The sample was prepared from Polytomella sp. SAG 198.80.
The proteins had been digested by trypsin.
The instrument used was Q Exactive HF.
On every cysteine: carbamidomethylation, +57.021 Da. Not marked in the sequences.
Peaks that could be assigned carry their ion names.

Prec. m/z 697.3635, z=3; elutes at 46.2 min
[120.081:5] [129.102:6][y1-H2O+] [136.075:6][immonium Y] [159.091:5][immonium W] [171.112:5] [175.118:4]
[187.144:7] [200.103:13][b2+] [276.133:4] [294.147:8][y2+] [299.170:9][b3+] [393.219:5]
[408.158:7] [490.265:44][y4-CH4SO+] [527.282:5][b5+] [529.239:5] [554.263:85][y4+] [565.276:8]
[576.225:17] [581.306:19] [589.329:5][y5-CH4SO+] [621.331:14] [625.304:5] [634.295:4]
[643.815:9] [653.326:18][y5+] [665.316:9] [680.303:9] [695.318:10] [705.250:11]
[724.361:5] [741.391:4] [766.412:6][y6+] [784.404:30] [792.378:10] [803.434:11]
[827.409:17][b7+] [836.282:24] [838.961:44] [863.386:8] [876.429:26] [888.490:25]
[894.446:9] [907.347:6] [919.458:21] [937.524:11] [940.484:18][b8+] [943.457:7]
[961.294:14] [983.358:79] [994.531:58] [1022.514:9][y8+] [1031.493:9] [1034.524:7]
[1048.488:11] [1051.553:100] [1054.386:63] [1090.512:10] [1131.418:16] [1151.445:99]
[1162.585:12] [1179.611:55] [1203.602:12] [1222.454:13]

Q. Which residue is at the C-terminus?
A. K (lysine).

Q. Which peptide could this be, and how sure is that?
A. AQVLDWNLQQQLVPYM[Oxidation]K
Reliability: almost certain

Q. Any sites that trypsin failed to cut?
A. Count: 0.